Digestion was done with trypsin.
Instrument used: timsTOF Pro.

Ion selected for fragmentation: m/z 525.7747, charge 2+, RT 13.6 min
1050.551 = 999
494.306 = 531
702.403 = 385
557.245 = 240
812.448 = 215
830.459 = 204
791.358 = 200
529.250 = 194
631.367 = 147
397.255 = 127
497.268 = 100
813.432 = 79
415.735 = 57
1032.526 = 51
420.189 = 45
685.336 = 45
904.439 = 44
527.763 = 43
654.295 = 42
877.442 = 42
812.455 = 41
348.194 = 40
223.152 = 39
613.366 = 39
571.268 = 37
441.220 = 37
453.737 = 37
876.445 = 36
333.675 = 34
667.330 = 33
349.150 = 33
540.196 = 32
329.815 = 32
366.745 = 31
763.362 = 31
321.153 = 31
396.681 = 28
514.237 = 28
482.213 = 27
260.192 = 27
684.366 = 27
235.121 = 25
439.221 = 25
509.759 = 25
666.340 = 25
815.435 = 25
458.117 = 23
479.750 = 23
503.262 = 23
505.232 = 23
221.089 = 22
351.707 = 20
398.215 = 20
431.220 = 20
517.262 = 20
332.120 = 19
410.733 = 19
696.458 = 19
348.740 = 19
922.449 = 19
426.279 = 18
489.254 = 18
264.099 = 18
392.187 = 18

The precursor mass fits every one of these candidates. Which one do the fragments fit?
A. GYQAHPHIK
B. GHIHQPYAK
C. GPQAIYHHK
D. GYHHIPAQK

A, namely GYQAHPHIK.

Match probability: 99%
Peak labels: b2 (221.09), int. HP (235.12), y2 (260.19), a3 (321.15), b3-NH3 (332.12), b3 (349.15), y6 2+ (351.71), y3 (397.26), y7 2+ (415.74), b4 (420.19), y4 (494.31), y8 2+ (497.27), precursor-NH3 2+ (517.26), a5 (529.25), b5 (557.25), y5 (631.37), b6 (654.30), y6 (702.40), a7 (763.36), b7 (791.36), y7-NH3 (813.43), y7 (830.46), a8 (876.45), b8 (904.44), precursor (1050.55)